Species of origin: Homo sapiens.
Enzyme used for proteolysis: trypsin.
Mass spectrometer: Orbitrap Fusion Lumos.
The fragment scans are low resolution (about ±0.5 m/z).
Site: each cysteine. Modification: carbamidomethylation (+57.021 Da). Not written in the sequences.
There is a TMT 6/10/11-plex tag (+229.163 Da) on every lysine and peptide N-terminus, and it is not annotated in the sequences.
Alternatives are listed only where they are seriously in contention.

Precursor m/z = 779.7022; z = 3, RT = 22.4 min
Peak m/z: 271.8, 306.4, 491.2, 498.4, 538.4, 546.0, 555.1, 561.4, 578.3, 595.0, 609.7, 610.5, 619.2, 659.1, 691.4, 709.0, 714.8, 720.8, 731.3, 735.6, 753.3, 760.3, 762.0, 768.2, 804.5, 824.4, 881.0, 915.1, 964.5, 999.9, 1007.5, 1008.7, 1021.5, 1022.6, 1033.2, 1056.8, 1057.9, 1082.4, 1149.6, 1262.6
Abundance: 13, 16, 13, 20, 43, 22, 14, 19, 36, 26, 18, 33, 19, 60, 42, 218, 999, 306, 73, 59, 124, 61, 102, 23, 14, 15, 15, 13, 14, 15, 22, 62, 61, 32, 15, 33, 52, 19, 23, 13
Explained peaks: 578.3 (y_5), 964.5 (y_8 +CLL), 1021.5 (y_9 +G), 1149.6 (y_10 +Q), 731.3 (y_13++ +AQL), 538.4 (b_6++), 595.0 (b_7++ +L), 659.1 (b_8++ +Q), 546.0 (b_7-H3PO4++), 1022.6 (y_9 isotope)
Peptide call: RRS(ph)S(ph)AQLQGCLLSCGVR (confident)
PTMs: phosphorylation on S3 and phosphorylation on S4
Calculated mass: 2336.0847 Da
Share of listed intensity explained: 14%
Cleavages seen: 6 of 16
Protein: Isoform 2 of Diacylglycerol kinase zeta (DGKZ, Q13574-1)